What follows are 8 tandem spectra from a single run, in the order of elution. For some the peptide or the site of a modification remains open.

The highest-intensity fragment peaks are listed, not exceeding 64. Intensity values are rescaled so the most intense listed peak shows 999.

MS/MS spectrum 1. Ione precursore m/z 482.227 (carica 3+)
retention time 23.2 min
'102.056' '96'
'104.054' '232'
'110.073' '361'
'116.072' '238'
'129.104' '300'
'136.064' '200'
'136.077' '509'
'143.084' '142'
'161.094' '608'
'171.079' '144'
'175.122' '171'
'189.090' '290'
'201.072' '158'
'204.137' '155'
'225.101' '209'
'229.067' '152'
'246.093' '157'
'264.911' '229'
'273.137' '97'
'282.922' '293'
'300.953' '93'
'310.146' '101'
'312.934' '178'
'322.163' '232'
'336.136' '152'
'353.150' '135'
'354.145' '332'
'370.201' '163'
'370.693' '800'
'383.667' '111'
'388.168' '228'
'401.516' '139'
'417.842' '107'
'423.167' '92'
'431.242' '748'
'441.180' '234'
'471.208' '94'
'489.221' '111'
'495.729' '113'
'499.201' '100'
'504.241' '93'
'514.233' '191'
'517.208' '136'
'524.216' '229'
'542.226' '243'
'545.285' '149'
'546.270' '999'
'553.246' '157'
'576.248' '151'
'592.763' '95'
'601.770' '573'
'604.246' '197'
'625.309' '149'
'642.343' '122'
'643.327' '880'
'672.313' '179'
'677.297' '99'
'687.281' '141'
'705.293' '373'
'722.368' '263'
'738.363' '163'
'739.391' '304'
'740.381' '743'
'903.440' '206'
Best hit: TSESHYPPN(deam)GAQR, 98%
Calculated mass: 1443.6379 Da; Share of listed intensity explained: 62%; Backbone bonds with an ion: 8 of 12; Protein match: RNA pseudouridylate synthase (KII88_00110, A0AB35FWI0); Protein's organism: Leuconostoc gelidum; Measured neutral mass: 1443.659 Da
Annotated peaks:
m/z 102.056: Imm-E
m/z 110.073: Imm-H
m/z 136.077: Imm-Y
m/z 161.094: a2
m/z 171.079: b2-H2O
m/z 175.122: y1
m/z 189.090: b2
m/z 225.101: SH internal
m/z 310.146: PPN(deam) internal
m/z 322.163: y6²⁺
m/z 336.136: ESH-H2O internal
m/z 353.150: b6²⁺
m/z 354.145: ESH internal
m/z 370.693: y7²⁺
m/z 388.168: SHY internal
m/z 431.242: y4
m/z 441.180: SESH internal
m/z 499.201: b9-NH3²⁺
m/z 514.233: a5
m/z 517.208: ESHY internal
m/z 524.216: b5-H2O
m/z 542.226: b5
m/z 546.270: y5
m/z 643.327: y6
m/z 672.313: y12²⁺
m/z 677.297: a6
m/z 687.281: b6-H2O
m/z 705.293: b6
m/z 740.381: y7
m/z 903.440: y8

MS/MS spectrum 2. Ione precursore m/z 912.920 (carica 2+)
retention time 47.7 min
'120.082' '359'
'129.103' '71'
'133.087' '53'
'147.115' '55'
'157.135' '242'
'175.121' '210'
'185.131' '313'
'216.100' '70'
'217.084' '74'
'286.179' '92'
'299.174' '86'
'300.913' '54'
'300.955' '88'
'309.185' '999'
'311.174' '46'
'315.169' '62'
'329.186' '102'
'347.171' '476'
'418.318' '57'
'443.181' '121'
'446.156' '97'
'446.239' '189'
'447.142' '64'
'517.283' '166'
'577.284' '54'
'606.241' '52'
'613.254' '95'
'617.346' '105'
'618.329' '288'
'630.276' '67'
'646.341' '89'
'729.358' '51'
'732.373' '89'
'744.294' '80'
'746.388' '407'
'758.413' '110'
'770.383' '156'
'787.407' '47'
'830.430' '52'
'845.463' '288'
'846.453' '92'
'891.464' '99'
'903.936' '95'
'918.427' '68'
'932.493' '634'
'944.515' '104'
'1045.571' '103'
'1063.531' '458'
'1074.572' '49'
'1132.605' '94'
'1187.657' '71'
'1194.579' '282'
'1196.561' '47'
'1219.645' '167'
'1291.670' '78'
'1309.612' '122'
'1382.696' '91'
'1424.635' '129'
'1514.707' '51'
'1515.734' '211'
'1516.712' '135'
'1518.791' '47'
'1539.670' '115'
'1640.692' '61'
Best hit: ALTDN(deam)DMMSVQTAVGDR, 99%
Calculated mass: 1823.8030 Da; Share of listed intensity explained: 53%; Backbone bonds with an ion: 14 of 16; Protein match: Phosphoglucosamine mutase (glmM, A0ABS7V340); Protein's organism: Leuconostoc gelidum; Measured neutral mass: 1823.825 Da
Annotated peaks:
m/z 157.135: a2
m/z 175.121: y1
m/z 185.131: b2
m/z 217.084: TD internal
m/z 286.179: b3
m/z 311.174: VQT-H2O internal
m/z 315.169: SVQ internal
m/z 329.186: VQT internal
m/z 347.171: y3
m/z 446.239: y4
m/z 447.142: TDN(deam)D internal
m/z 517.283: y5
m/z 613.254: b6-H2O
m/z 618.329: y6
m/z 729.358: y7-NH3
m/z 744.294: b7-H2O
m/z 746.388: y7
m/z 845.463: y8
m/z 932.493: y9
m/z 1063.531: y10
m/z 1194.579: y11
m/z 1309.612: y12
m/z 1424.635: y13
m/z 1539.670: y14
m/z 1640.692: y15

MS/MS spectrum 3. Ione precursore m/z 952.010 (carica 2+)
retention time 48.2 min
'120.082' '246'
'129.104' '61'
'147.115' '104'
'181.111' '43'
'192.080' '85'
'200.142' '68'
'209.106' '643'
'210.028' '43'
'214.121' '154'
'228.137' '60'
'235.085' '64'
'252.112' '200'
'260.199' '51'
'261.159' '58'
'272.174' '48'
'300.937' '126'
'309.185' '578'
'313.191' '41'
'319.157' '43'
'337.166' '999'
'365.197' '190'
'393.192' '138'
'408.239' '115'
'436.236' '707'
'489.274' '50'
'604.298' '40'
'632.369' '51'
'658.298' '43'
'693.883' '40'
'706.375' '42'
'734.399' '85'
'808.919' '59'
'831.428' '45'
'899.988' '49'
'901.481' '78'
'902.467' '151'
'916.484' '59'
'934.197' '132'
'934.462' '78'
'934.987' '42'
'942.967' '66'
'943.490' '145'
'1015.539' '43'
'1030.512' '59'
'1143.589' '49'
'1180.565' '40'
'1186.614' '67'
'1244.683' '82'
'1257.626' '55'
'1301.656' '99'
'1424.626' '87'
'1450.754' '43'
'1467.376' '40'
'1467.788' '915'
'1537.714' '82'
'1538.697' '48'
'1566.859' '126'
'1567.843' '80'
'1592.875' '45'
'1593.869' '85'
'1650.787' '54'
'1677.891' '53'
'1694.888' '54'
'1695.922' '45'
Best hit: AHQVPLNLEQN(-nh3)DLSTLK, 50%; alternatively AHQVPLNLEQ(-nh3)NDLSTLK, 25%
Localization is not certain.
Measured neutral mass: 1902.005 Da
Annotated peaks, assuming the first:
m/z 129.104: y1-H2O
m/z 147.115: y1
m/z 181.111: a2
m/z 200.142: QV-CO internal
m/z 209.106: b2
m/z 228.137: QV internal
m/z 260.199: y2
m/z 319.157: b3-H2O
m/z 337.166: b3
m/z 365.197: HQV internal
m/z 408.239: a4
m/z 436.236: b4
m/z 734.399: y13²⁺
m/z 901.481: y8
m/z 916.484: y16²⁺
m/z 943.490: precursor-NH3²⁺
m/z 1030.512: y9
m/z 1143.589: y10
m/z 1257.626: y11
m/z 1450.754: y13-NH3
m/z 1467.788: y13
m/z 1566.859: y14
m/z 1677.891: y15-NH3
m/z 1694.888: y15

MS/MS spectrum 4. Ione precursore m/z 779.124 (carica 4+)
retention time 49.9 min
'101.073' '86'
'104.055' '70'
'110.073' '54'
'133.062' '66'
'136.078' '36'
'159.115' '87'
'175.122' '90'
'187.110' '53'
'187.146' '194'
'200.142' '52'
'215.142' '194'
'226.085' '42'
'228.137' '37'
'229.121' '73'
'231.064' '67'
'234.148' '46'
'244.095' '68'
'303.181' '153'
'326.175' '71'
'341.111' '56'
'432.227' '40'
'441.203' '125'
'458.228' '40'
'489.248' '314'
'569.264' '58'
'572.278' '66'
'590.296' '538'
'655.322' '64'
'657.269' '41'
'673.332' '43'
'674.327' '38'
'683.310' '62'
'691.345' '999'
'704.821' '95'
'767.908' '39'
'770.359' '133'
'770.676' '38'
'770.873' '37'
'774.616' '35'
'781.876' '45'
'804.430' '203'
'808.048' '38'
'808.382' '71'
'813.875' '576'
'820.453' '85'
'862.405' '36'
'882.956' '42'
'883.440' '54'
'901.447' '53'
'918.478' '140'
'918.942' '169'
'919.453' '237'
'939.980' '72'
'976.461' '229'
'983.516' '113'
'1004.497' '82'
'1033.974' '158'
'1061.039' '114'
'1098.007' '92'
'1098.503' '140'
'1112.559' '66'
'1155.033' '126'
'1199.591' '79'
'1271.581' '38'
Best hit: SVADHM(ox)LSIDADHFAPLDDQNLTTGEQR with an M+1 precursor, 95%
Calculated mass: 3111.4204 Da; Share of listed intensity explained: 80%; Backbone bonds with an ion: 18 of 27; Measured neutral mass: 3112.467 Da (M+1 peak)
Annotated peaks:
m/z 101.073: Imm-Q
m/z 104.055: Imm-M
m/z 110.073: Imm-H
m/z 159.115: a2
m/z 175.122: y1
m/z 187.110: b2
m/z 187.146: LT-CO internal
m/z 200.142: NL-CO internal
m/z 215.142: LT internal
m/z 228.137: NL internal
m/z 229.121: ID internal
m/z 231.064: DD internal
m/z 244.095: DQ internal
m/z 303.181: y2
m/z 326.175: PLD internal
m/z 432.227: y3
m/z 441.203: PLDD internal
m/z 489.248: y4
m/z 569.264: PLDDQ internal
m/z 590.296: y5
m/z 657.269: b6
m/z 673.332: y6-H2O
m/z 674.327: y6-NH3
m/z 683.310: PLDDQN internal
m/z 691.345: y6
m/z 704.821: b13²⁺
m/z 770.359: b7
m/z 770.873: y14-NH3²⁺
m/z 774.616: precursor-NH3⁴⁺
m/z 804.430: y7
m/z 808.048: b22³⁺
m/z 808.382: b22³⁺+i
m/z 813.875: b15²⁺
m/z 862.405: b16²⁺
m/z 901.447: y8-NH3
m/z 918.478: y8
m/z 918.942: b17²⁺
m/z 976.461: b18²⁺
m/z 1033.974: b19²⁺
m/z 1098.007: b20²⁺
m/z 1098.503: b20²⁺+i
m/z 1155.033: b21²⁺
m/z 1271.581: b12

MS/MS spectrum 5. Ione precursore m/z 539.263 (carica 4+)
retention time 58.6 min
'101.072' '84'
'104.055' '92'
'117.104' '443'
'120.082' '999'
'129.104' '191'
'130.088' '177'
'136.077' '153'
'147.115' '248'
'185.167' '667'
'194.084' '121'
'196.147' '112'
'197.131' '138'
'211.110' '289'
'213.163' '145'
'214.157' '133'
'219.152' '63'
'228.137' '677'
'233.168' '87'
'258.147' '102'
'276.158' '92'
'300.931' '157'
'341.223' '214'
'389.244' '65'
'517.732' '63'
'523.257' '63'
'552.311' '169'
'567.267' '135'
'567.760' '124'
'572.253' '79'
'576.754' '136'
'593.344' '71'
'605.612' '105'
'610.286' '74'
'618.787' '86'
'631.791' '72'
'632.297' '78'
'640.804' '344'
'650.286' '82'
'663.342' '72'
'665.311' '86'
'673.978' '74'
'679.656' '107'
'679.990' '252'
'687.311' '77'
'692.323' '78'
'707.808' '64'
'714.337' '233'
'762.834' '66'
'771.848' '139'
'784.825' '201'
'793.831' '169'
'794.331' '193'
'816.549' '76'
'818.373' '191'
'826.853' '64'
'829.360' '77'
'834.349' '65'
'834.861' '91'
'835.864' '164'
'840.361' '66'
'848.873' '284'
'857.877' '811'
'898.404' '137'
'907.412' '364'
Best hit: not identified
Measured neutral mass: 2153.023 Da

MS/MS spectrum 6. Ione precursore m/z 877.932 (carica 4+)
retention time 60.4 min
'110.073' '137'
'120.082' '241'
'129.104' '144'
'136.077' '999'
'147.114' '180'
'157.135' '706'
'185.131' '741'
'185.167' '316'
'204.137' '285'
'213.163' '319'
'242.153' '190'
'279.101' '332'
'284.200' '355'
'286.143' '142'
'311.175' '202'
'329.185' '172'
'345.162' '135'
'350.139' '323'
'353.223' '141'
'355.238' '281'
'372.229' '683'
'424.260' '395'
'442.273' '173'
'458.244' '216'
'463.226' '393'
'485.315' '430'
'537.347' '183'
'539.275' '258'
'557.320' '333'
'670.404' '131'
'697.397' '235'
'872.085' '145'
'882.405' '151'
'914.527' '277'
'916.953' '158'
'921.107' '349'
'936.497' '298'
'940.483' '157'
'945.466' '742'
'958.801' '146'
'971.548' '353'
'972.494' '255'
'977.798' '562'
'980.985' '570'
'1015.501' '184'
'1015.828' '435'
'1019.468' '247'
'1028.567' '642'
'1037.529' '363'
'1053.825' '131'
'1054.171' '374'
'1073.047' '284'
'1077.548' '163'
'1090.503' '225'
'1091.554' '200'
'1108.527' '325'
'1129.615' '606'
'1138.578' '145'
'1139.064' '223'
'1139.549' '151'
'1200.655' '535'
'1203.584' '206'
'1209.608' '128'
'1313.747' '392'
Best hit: LAYDLGLFEDEWRPDEFYGIHDQPDLPAGK with an M+2 precursor, 90%
Calculated mass: 3505.6467 Da; Share of listed intensity explained: 42%; Backbone bonds with an ion: 13 of 29; Protein match: N-acetyldiaminopimelate deacetylase (KII88_01150, A0AB35FWV2); Protein's organism: Leuconostoc gelidum; Measured neutral mass: 3507.699 Da (M+2 peak)
Annotated peaks:
m/z 110.073: Imm-H
m/z 120.082: Imm-F
m/z 129.104: y1-H2O
m/z 136.077: Imm-Y
m/z 147.114: y1
m/z 157.135: a2
m/z 185.131: b2
m/z 204.137: y2
m/z 284.200: LGL internal
m/z 286.143: DLG internal
m/z 350.139: AYD internal
m/z 372.229: y4
m/z 463.226: b4
m/z 485.315: y5
m/z 539.275: y10²⁺
m/z 697.397: y7
m/z 872.085: y22³⁺
m/z 921.107: y23³⁺
m/z 940.483: y9
m/z 958.801: y24³⁺
m/z 977.798: y25³⁺
m/z 1015.501: y26³⁺
m/z 1015.828: y26³⁺+i
m/z 1077.548: y10

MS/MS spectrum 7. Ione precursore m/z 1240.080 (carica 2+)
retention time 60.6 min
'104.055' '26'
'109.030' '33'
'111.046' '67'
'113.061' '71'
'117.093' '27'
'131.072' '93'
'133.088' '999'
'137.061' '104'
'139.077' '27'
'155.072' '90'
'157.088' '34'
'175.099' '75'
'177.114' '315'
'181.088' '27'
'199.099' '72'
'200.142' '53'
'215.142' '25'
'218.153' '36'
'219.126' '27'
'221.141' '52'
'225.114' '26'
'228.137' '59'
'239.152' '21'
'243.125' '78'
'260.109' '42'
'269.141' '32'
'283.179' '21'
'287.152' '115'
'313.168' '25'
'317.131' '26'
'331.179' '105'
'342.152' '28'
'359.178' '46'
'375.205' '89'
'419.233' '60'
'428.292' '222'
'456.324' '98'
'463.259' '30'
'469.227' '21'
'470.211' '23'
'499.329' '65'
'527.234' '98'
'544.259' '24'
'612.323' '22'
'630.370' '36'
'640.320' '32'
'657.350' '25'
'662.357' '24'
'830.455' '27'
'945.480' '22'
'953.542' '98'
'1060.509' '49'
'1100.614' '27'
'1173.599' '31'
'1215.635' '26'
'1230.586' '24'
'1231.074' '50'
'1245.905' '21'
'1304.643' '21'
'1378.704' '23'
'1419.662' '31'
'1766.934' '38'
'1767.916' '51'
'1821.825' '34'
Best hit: QVMQGISDAEDMLDDAEMAPLAK with an M+1 precursor, 99%
Calculated mass: 2477.1124 Da; Share of listed intensity explained: 28%; Backbone bonds with an ion: 14 of 22; Measured neutral mass: 2478.145 Da (M+1 peak)
Annotated peaks:
m/z 104.055: Imm-M
m/z 200.142: a2
m/z 218.153: y2
m/z 228.137: b2
m/z 317.131: MQG internal
m/z 331.179: a3
m/z 342.152: b3-NH3
m/z 359.178: b3
m/z 428.292: y4
m/z 469.227: b4-H2O
m/z 470.211: b4-NH3
m/z 499.329: y5
m/z 527.234: b5-NH3
m/z 544.259: b5
m/z 630.370: y6
m/z 640.320: b6-NH3
m/z 657.350: b6
m/z 830.455: y8
m/z 945.480: y9
m/z 1060.509: y10
m/z 1173.599: y11
m/z 1231.074: precursor-NH3²⁺
m/z 1304.643: y12
m/z 1419.662: y13
m/z 1821.825: y17

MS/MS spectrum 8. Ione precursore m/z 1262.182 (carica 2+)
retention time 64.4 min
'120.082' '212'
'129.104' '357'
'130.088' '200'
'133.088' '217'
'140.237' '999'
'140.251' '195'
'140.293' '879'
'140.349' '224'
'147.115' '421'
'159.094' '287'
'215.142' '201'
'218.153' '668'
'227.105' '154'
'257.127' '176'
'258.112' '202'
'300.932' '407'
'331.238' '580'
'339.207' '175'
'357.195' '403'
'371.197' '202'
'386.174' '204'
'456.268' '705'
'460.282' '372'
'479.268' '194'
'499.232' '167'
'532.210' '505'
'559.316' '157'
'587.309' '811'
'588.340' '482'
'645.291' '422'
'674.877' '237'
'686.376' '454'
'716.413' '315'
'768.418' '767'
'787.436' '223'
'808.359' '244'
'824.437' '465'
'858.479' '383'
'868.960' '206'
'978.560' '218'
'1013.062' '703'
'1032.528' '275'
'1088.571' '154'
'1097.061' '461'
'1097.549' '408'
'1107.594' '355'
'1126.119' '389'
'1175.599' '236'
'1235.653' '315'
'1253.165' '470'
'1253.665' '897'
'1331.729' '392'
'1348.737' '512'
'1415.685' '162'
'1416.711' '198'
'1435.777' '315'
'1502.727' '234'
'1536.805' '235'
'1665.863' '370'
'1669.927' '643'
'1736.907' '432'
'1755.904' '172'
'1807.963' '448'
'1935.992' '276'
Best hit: (fo)-MLPELRPIEQLSTEAAQQEIAK, 75%
Measured neutral mass: 2522.349 Da
Annotated peaks:
m/z 129.104: y1-H2O
m/z 130.088: y1-NH3
m/z 147.115: y1
m/z 218.153: y2
m/z 227.105: PE internal
m/z 257.127: QQ internal
m/z 258.112: EQ internal
m/z 331.238: y3
m/z 371.197: IEQ internal
m/z 386.174: QQE internal
m/z 460.282: y4
m/z 499.232: b4
m/z 588.340: y5
m/z 674.877: b11²⁺
m/z 716.413: y6
m/z 768.418: b6
m/z 787.436: y7
m/z 824.437: b14-H2O²⁺
m/z 858.479: y8
m/z 868.960: b15²⁺
m/z 978.560: b8
m/z 1013.062: y18²⁺
m/z 1032.528: b18²⁺
m/z 1088.571: y10
m/z 1097.061: b19²⁺
m/z 1107.594: b9
m/z 1126.119: y20²⁺
m/z 1175.599: y11
m/z 1235.653: b10
m/z 1253.165: precursor-H2O²⁺
m/z 1253.665: precursor-NH3²⁺
m/z 1331.729: b11-NH3
m/z 1348.737: b11
m/z 1435.777: b12
m/z 1536.805: b13
m/z 1665.863: b14
m/z 1736.907: b15
m/z 1755.904: y16
m/z 1807.963: b16
m/z 1935.992: b17

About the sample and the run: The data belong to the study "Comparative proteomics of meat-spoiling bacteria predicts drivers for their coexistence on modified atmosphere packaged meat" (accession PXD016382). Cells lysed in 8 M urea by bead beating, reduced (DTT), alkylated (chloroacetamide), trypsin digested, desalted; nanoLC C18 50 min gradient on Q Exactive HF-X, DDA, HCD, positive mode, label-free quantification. The sample: material: bacterial cells; medium: meat simulation medium; time: exponential growth phase. The peptides come from proteins digested with trypsin. Fragment spectra were generated by HCD and measured on Q Exactive HF-X.